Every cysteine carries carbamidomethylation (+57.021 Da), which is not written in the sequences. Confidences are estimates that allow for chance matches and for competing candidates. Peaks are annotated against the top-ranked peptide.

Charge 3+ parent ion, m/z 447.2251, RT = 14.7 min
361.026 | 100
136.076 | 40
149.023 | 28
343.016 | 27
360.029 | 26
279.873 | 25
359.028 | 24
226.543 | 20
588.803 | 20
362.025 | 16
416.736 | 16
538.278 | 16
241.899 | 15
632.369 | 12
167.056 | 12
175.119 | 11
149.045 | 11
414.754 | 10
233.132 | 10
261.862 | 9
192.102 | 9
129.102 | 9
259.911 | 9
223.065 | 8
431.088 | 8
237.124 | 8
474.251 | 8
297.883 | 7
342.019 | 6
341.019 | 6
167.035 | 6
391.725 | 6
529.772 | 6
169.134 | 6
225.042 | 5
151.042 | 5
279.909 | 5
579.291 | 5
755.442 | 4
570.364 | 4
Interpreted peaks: 175.119: y1, 416.736: y7^2, 474.251: y8^2, 538.278: y9^2, 588.803: y10^2, 529.772: y9-NH3^2, 237.124: a2, 136.076: imm Y
Sequences that fit:
1. YTQDISTRAER - 0.99
PTMs: none
Formula: C55H90N18O21
From protein: Cystathionine gamma-synthase (FOMPIDRAFT_1117792, S8FNA6)
Protein positions: 66-76
Measured neutral mass: 1338.653 Da
Residues whose order the peaks leave open: I5-E10

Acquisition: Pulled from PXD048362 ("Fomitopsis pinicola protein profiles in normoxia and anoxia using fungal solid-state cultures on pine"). Organism of origin: Fomitopsis pinicola. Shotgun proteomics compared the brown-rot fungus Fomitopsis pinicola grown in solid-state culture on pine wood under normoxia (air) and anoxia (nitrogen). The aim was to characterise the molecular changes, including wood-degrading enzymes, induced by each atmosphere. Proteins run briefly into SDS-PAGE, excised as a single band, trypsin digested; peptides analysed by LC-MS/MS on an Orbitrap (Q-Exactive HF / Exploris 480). The proteins were cleaved with trypsin. The instrument was Orbitrap Exploris 480.